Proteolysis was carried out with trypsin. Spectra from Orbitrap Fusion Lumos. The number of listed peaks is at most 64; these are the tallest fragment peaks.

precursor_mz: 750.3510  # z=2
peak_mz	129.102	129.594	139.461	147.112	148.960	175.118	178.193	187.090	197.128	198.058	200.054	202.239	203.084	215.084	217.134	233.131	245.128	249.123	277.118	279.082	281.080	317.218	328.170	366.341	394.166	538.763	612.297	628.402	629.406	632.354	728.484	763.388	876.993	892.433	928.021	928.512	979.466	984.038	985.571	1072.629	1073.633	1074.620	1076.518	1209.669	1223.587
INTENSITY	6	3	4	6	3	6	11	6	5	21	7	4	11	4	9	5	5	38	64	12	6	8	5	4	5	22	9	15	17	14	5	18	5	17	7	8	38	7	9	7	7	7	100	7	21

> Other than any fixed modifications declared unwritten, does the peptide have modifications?
No.

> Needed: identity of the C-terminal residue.
R, that is, arginine.

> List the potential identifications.
FEFPSEMTGIWR [high, 99%]

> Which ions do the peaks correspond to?
y(1) = 175.118; internal FP-CO = 217.134; internal FP = 245.128; a(2) = 249.123; b(2) = 277.118; y(9)^2 = 538.763; y(10)^2 = 612.297; y(5) = 632.354; y(6) = 763.388; y(7) = 892.433; y(8) = 979.466; y(9) = 1076.518; y(10) = 1223.587

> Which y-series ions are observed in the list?
y1, y5, y6, y7, y8, y9 and y10.

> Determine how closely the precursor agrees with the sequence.
The computed m/z is 750.3530; the error is therefore -2.7 ppm.